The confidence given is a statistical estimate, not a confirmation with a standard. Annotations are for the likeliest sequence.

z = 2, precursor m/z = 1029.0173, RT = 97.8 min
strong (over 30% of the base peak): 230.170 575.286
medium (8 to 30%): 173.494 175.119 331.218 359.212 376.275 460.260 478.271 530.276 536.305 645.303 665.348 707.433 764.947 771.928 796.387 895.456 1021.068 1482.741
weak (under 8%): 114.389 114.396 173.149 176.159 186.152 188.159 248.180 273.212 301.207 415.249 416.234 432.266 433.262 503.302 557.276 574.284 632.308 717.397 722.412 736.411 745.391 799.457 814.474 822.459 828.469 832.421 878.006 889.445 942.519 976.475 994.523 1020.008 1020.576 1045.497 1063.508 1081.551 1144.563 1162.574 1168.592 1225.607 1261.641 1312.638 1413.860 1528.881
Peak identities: tag ion at 230.170, a1 at 331.218, b1 at 359.212, y1 at 376.275, a2 at 432.266, b2 at 460.260, y2 at 536.305, b3-H2O at 557.276, b3 at 575.286, b4 at 632.308, y3 at 665.348, a5 at 717.397, b5 at 745.391, y4 at 796.387, b6 at 832.421, b7 at 889.445, y5 at 895.456, b8 at 976.475, y6 at 994.523, parent-H2O(2+) at 1020.008, b9-H2O at 1045.497, b9 at 1063.508, y7 at 1081.551, b10-H2O at 1144.563, b10 at 1162.574, y8 at 1168.592, y9 at 1225.607, b11 at 1261.641, y10 at 1312.638, y12 at 1482.741
Interpretation: [+229.1629]-ETN[+0.9840]GLSGSSVVMEC[+57.0215]K[+229.1629] [99%]
Modified residues: a TMT 6/10/11-plex tag on the N-terminus, deamidation on N3, carbamidomethylation on C14 and a TMT 6/10/11-plex tag on K15
Molecular formula: C79[13C]8H147N19[15N]2O31S2
Theoretical neutral mass: 2056.0222 Da
Explained intensity: 63%
Bond coverage: 14 of 14
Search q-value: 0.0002
Measured neutral mass: 2056.020 Da
Order not shown by the fragments: none

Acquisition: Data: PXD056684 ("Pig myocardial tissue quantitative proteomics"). The sample material stems from Sus scrofa domesticus. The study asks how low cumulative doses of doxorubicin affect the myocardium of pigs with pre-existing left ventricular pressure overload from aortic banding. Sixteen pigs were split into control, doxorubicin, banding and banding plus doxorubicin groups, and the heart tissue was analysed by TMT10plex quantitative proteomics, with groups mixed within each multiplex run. Recorded for this sample: strain: Large White; material: myocardial tissue. The peptides come from proteins digested with trypsin. Note that the data were acquired on Orbitrap Fusion with HCD fragmentation.